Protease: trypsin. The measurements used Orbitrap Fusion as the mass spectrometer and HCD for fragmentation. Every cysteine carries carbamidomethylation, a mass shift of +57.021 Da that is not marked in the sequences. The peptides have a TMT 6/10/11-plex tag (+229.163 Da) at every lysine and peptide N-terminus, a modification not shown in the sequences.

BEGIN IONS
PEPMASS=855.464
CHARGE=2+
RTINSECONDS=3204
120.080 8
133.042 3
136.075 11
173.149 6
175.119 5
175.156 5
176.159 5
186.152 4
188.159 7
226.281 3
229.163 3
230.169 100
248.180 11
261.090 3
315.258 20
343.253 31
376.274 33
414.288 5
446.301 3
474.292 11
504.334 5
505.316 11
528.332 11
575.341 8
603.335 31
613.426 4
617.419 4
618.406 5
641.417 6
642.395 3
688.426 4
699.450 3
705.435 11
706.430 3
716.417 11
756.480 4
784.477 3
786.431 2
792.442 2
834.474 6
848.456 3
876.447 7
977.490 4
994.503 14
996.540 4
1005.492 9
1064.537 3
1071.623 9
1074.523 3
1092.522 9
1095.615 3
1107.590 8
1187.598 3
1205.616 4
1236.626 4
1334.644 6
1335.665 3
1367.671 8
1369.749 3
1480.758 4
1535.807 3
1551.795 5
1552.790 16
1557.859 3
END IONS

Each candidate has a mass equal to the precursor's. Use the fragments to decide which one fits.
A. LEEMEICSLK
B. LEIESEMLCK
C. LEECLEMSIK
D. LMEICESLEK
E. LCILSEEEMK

D

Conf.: 99%
Peak assignments: 230.169 [intact tag]; 376.274 [y1]; 343.253 [b1]; 603.335 [b3]; 315.258 [a1]; 994.503 [y6]; 474.292 [b2]; 705.435 [y4]; 505.316 [y2]; 716.417 [b4]; 1092.522 [b7]; 1005.492 [b6]; 575.341 [a3]; 1367.671 [y9]; 1107.590 [y7]; 876.447 [b5]; 1334.644 [b9]; 834.474 [y5]; 618.406 [y3]; 1236.626 [y8]; 688.426 [a4]; 1205.616 [b8]; 977.490 [a6]; 446.301 [a2]; 133.042 [imm. C(cam)]; 261.090 [internal ME]; 1187.598 [b8-H2O]; 848.456 [a5]